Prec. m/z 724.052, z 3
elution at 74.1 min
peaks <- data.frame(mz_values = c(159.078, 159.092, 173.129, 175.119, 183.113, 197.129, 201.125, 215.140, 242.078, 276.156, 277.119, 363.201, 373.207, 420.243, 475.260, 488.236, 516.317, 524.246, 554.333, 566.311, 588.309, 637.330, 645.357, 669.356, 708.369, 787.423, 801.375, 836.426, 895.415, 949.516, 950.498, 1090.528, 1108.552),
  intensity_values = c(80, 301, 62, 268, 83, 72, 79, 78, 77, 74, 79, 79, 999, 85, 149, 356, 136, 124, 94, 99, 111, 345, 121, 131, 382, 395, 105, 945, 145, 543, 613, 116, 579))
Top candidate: DIH[Carbamidomethyl]TLAQLISAYSLVDPEK (low); or D[Carbamidomethyl]IHTLAQLISAYSLVDPEK (very low); or [Carbamidomethyl]-DIHTLAQLISAYSLVDPEK (very low)
The fragments leave the site open.
Neutral mass: 2169.134 Da
Peak identities (best match):
ion	m/z
SA internal	159.078
TL-H2O internal	197.129
a2	201.125
TL internal	215.140
y2	276.156
y3	373.207
b8^2	475.260
y4	488.236
b4	524.246
b10-H2O^2	566.311
b5	637.330
b6	708.369
y7	787.423
b7	836.426
b8	949.516
y10	1108.552

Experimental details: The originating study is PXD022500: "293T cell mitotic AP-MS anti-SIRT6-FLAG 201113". Source species: Homo sapiens. Paclitaxel-arrested 293T cells lysed, anti-FLAG immunoprecipitation, SDS-PAGE, in-gel tryptic digestion; nano-LC C18 120 min gradient, Q Exactive HF-X DDA, ion trap CID MS/MS; Sequest HT/Proteome Discoverer and SAINT scoring. Sample details: strain: HEK293T; material: cells; treatment: paclitaxel (mitotic arrest); time: mitosis; medium: DMEM with 10% fetal bovine serum; extract: anti-FLAG immunoprecipitation, in-gel digest. Protein digestion was performed with trypsin. Fragmentation used: HCD.